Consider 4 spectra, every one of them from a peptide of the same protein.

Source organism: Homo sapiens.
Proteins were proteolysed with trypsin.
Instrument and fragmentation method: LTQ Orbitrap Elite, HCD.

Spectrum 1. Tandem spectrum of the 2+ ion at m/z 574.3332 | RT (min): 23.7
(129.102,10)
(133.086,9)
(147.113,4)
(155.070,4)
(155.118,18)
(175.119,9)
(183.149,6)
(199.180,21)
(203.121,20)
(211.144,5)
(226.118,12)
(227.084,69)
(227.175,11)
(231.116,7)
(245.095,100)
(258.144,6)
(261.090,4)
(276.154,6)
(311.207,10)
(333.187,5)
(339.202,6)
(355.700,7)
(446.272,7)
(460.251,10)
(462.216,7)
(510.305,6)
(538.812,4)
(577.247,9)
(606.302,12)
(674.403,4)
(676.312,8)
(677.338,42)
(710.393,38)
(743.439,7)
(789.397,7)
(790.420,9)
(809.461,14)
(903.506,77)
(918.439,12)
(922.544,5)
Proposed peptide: AGPLVHLSTPR (near certain)
Explained peaks: y1 at 175.119, b3 at 226.118, a4 at 311.207, b4 at 339.202, y6^2 at 355.700, y4 at 460.251, y9^2 at 510.305, y10^2 at 538.812, y6 at 710.393, y7 at 809.461, y8 at 922.544

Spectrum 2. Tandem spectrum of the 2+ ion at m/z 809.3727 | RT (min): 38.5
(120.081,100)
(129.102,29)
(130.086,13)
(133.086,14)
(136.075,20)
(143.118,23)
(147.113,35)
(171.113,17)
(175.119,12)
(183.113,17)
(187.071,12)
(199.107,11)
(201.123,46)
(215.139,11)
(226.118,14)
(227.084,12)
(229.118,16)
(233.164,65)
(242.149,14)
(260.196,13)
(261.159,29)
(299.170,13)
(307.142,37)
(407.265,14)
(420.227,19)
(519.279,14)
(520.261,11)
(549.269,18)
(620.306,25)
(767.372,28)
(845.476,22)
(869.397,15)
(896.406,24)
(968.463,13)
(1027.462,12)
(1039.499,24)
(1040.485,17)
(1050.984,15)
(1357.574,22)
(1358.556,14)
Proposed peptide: FLSENMEFAELC[Carbamidomethyl]K (very likely)
Explained peaks: F immonium at 120.081, y1-H2O at 129.102, y1-NH3 at 130.086, y1 at 147.113, int(LS-H2O) at 183.113, int(LS) at 201.123, a2 at 233.164, b2 at 261.159, y2 at 307.142, y3 at 420.227, y4 at 549.269, y5 at 620.306, y6 at 767.372, y8 at 1027.462, y11 at 1357.574

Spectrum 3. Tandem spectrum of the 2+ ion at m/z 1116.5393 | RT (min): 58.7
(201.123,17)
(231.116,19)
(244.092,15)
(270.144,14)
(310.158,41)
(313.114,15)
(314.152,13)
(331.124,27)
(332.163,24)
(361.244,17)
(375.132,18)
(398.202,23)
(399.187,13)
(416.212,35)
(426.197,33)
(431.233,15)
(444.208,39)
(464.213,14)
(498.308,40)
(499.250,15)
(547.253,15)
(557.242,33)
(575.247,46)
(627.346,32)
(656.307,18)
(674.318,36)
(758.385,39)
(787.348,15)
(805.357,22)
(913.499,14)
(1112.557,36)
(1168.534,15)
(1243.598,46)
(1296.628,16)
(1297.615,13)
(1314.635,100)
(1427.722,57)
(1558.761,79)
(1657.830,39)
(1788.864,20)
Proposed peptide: AGDSLMVMIAMK[Biotin]MEHTIK (very likely)
Explained peaks: int(SL) at 201.123, int(MV) at 231.116, b3 at 244.092, b4-H2O at 313.114, int(SLM-H2O) at 314.152, b4 at 331.124, int(SLM) at 332.163, y3 at 361.244, a5 at 416.212, b5-H2O at 426.197, int(SLMV) at 431.233, b5 at 444.208, y4 at 498.308, a6 at 547.253, b6-H2O at 557.242, b6 at 575.247, y5 at 627.346, b7-H2O at 656.307, b7 at 674.318, y6 at 758.385, b8-H2O at 787.348, b8 at 805.357, y7 at 1112.557, y8 at 1243.598, y9-H2O at 1296.628, y9-NH3 at 1297.615, y9 at 1314.635, y10 at 1427.722, y11 at 1558.761, y12 at 1657.830, y13 at 1788.864

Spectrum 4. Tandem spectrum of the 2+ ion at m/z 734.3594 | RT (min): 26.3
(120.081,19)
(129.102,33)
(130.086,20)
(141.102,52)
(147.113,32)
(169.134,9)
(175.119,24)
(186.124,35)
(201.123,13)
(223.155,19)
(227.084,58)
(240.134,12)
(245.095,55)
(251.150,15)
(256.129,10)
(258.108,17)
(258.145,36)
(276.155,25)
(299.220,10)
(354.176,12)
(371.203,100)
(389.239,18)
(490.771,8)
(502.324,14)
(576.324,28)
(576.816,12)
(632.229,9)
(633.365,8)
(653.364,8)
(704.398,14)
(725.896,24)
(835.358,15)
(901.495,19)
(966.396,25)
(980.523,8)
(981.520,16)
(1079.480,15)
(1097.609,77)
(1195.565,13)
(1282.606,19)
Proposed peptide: [Carbamidomethyl]-KSFNDDAMLIEK (very likely)
Explained peaks: F immonium at 120.081, y1-H2O at 129.102, y1-NH3 at 130.086, y1 at 147.113, b1 at 186.124, b2-NH3 at 256.129, y2-H2O at 258.145, y2 at 276.155, y3 at 389.239, y4 at 502.324, y5 at 633.365, y6 at 704.398, b7 at 835.358, b8 at 966.396, b9 at 1079.480, y10 at 1195.565, y11 at 1282.606

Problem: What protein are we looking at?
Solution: Methylcrotonoyl-CoA carboxylase subunit alpha, mitochondrial (MCCC1, Q96RQ3).

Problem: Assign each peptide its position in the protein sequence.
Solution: FLSENMEFAELCK (131-143), KSFNDDAMLIEK (237-248), AGPLVHLSTPR (399-409), AGDSLMVMIAMKMEHTIK (670-687).

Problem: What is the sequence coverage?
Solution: In residues: 54 of 725, or 7%.